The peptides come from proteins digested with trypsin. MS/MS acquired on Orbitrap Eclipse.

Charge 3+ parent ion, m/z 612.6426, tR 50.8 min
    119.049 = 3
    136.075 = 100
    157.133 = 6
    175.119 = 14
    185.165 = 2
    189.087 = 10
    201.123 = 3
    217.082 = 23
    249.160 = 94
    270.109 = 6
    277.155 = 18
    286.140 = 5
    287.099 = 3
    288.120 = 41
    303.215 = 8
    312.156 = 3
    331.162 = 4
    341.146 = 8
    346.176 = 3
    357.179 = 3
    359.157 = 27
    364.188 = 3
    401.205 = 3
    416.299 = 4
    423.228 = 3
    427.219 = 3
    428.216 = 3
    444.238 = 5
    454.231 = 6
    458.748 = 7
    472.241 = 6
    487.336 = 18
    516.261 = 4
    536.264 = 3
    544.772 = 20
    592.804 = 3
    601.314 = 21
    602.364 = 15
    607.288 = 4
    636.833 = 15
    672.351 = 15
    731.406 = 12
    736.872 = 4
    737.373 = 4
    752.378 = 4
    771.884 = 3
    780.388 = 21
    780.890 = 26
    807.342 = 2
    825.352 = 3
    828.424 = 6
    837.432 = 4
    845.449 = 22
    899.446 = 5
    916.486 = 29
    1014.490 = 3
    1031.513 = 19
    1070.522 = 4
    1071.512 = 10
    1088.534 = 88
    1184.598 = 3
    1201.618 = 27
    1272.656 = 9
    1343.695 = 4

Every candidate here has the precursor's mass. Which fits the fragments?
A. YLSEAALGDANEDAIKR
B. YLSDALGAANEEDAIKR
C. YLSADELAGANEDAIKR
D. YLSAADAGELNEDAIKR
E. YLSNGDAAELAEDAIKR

Which one? A, YLSEAALGDANEDAIKR.

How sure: high
Explained peaks: 175.119 y1+, 303.215 y2+, 416.299 y3+, 487.336 y4+, 602.364 y5+, 731.406 y6+, 845.449 y7+, 423.228 y7++, 916.486 y8+, 458.748 y8++, 1031.513 y9+, 516.261 y9++, 1088.534 y10+, 544.772 y10++, 1201.618 y11+, 601.314 y11++, 1272.656 y12+, 636.833 y12++, 1343.695 y13+, 672.351 y13++, 736.872 y14++, 780.388 y15++, 277.155 b2+, 364.188 b3+, 828.424 y7-NH3+, 1014.490 y9-NH3+, 1070.522 y10-H2O+, 1071.512 y10-NH3+, 1184.598 y11-NH3+, 592.804 y11-NH3++, 346.176 b3-H2O+, 249.160 a2+, 189.087 int. SE-CO, 201.123 int. LS, 217.082 int. SE, 270.109 int. SEA-H2O, 286.140 int. LGD, 288.120 int. SEA, 357.179 int. ALGD, 359.157 int. SEAA, 401.205 int. LSEA, 136.075 Imm-Y, 737.373 y14++ isotope, 780.890 y15++ isotope